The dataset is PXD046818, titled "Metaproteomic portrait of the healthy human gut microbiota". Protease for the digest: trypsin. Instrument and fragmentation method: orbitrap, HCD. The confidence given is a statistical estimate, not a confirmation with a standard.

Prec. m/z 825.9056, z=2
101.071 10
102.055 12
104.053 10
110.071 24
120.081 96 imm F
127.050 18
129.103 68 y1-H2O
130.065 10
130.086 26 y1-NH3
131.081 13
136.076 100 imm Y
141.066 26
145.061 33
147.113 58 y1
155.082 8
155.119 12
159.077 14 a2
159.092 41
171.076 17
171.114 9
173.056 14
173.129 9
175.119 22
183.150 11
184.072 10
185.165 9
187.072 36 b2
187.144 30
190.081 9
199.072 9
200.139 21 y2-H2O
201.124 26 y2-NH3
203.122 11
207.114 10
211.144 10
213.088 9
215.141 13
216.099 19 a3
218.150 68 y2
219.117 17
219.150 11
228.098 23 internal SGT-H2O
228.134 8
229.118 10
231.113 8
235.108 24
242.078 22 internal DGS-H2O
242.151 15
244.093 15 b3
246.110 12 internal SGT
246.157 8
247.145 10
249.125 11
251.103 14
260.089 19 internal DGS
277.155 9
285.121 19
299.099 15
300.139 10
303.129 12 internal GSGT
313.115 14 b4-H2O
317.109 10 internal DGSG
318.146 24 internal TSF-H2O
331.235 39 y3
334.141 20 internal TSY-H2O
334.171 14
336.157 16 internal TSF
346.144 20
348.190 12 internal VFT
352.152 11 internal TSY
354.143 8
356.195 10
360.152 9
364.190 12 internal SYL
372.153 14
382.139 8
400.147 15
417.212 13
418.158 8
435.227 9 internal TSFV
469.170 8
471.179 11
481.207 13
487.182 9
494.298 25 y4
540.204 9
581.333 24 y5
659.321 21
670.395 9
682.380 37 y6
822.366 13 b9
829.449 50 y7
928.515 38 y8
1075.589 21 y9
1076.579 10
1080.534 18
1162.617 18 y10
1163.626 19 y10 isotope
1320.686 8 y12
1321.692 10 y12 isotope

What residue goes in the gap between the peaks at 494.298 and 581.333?
A residue mass of 87.032, that of serine (S), matches the observed gap of 87.035.

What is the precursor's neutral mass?
The expression (m/z − 1.00728) × 2 evaluates to 1649.797 Da.

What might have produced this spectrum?
ADGSGTSFVFTSYLAK (0.99)

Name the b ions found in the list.
b2, b3 and b9.

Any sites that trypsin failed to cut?
No missed sites.

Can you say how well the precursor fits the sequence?
Calculated m/z: 825.9041; error: +1.8 ppm.

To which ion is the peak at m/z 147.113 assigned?
The signal at m/z 147.113 corresponds to y1, namely the last residue (K), charge 1+.